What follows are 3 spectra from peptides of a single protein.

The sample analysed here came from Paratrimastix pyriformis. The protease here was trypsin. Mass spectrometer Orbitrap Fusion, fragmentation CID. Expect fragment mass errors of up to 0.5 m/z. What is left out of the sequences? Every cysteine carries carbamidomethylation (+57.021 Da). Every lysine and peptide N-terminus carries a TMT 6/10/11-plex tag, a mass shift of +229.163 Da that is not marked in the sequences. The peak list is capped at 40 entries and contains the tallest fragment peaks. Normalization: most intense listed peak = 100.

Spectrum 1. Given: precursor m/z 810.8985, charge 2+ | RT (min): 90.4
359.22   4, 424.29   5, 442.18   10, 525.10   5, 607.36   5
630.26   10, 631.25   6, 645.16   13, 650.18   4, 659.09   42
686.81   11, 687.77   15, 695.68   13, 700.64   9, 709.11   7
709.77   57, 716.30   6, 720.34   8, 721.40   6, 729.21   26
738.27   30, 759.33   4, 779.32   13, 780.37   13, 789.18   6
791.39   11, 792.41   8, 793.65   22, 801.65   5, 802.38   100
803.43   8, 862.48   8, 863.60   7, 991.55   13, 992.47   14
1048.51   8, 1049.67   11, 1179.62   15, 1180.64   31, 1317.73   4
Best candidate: ETFLAAEGMHTGQ [confident, 99%]
Fragment matches: 630.26 y6, 759.33 y7, 359.22 b1, 607.36 b3, 720.34 b4, 791.39 b5, 862.48 b6, 991.55 b7, 1048.51 b8, 1179.62 b9, 659.09 b10²⁺, 709.77 b11²⁺, 424.29 y4-H2O, 442.18 y4 or b2-H2O

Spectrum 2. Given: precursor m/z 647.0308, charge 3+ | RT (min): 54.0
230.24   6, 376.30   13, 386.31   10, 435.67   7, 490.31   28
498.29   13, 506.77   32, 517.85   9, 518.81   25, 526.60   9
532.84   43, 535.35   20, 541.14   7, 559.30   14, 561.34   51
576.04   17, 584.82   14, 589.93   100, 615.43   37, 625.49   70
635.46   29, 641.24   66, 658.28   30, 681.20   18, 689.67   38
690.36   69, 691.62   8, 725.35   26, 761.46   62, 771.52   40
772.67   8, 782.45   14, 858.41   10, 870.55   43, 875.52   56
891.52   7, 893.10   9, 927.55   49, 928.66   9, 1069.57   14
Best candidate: GNSAVIVGHNAEANK [confident, 99%]
Fragment matches: 376.30 y1, 490.31 y2, 561.34 y3, 690.36 y4, 761.46 y5, 875.52 y6, 506.77 y7²⁺, 1069.57 y8, 535.35 y8²⁺, 584.82 y9²⁺, 559.30 b4, 658.28 b5, 771.52 b6, 386.31 b6²⁺, 870.55 b7, 435.67 b7²⁺, 927.55 b8, 532.84 b9²⁺, 589.93 b10²⁺, 625.49 b11²⁺, 689.67 b12²⁺, 725.35 b13²⁺, 782.45 b14²⁺, 858.41 y6-NH3, 576.04 y9-H2O²⁺, 772.67 b6+i, 928.66 b8+i

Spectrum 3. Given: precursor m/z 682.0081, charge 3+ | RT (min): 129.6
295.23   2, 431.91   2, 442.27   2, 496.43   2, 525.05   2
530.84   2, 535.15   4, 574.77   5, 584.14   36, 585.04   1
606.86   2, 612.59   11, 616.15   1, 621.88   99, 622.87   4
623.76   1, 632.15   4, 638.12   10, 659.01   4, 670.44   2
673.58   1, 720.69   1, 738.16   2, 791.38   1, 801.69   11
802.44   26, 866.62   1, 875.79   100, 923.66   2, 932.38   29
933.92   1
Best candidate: ETFLAAEGMHTGQFIY [confident, 99%]
Fragment matches: 295.23 y2, 659.01 b10²⁺, 738.16 b12²⁺, 801.69 b13²⁺, 875.79 b14²⁺, 932.38 b15²⁺

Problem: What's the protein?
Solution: 60S ribosomal protein L8-3 (PAPYR_2809, A0ABQ8UP62).

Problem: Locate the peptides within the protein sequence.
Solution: ETFLAAEGMHTGQ (567-579), ETFLAAEGMHTGQFIY (567-582), GNSAVIVGHNAEANK (624-638).

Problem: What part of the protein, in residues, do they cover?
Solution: Of the 748 residues in the protein, the peptides cover 31, or 4%.